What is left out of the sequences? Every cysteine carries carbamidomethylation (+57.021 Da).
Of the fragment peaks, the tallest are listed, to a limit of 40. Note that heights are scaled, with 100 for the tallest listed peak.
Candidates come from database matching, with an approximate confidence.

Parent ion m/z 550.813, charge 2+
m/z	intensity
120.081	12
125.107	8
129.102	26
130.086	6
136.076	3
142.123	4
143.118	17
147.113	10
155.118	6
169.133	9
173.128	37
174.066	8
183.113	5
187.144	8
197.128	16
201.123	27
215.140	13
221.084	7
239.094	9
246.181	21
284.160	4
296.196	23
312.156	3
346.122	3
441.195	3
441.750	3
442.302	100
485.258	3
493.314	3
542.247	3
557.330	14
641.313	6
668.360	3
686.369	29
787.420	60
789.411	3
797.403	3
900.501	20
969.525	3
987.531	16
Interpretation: LSLTQ[Deamidated]DPVVK
Estimated confidence: 99%
Not ruled out: -
Modifications: deamidation on Q5; Backbone bonds with an ion: 8 of 9; From protein: Heat shock 70 kDa protein 4L (HSPA4L, O95757); Residues the ladder does not order: P7-V8
Annotation: 442.302 [y4], 787.420 [y7], 173.128 [a2], 686.369 [y6], 201.123 [b2], 129.102 [y1-H2O], 296.196 [b3-H2O], 246.181 [y2], 900.501 [y8], 987.531 [y9], 197.128 [int(PV)], 557.330 [y5], 215.140 [int(LT)], 147.113 [y1], 169.133 [int(PV-CO)], 187.144 [int(LT-CO)], 641.313 [b6-H2O], 130.086 [y1-NH3], 183.113 [b2-H2O], 312.156 [int(DPV)], 441.750 [y8-H2O^2], 969.525 [y9-H2O], 668.360 [y6-H2O], 441.195 [int(Q[Deamidated]DPV)], 346.122 [int(TQ[Deamidated]D)]

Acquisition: Sample origin: Homo sapiens. Enzymatic digestion was performed using trypsin. Fragmentation by HCD.